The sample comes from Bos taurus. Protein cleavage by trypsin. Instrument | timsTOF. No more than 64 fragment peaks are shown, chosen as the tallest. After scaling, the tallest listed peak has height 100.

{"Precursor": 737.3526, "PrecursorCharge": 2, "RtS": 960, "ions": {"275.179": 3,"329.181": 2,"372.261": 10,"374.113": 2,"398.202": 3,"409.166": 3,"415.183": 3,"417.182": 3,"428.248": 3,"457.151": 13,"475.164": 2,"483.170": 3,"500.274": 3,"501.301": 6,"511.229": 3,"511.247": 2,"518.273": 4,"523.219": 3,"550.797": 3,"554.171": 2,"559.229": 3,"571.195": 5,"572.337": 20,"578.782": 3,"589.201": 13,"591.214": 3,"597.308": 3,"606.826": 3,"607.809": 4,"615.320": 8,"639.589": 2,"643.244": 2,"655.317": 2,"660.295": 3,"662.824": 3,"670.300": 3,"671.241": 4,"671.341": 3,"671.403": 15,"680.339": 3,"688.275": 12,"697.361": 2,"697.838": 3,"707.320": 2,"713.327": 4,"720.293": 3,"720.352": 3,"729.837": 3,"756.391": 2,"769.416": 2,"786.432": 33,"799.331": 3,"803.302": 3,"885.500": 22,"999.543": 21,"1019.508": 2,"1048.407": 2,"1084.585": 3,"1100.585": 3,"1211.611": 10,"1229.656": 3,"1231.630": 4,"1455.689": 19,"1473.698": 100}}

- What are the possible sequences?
  DEETNVDVAEKPK
Reliability: confident, 99%
Close rivals: -

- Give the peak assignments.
  329.181 → AEK internal
372.261 → y3
374.113 → b3
415.183 → DVAE internal
428.248 → VAEK internal
457.151 → b4-H2O
475.164 → b4
500.274 → y9++
501.301 → y4
550.797 → y10++
571.195 → b5-H2O
572.337 → y5
589.201 → b5
615.320 → y11++
671.241 → b6-NH3
671.403 → y6
688.275 → b6
786.432 → y7
803.302 → b7
885.500 → y8
999.543 → y9
1100.585 → y10
1211.611 → y11-H2O
1473.698 → precursor

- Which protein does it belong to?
  Monocarboxylate transporter 1 (SLC16A1, Q3MHW6), residues 464 to 476.

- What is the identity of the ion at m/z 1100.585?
  You are looking at y10 at m/z 1100.585, which corresponds to the last 10 residues (TNVDVAEKPK), charge 1+.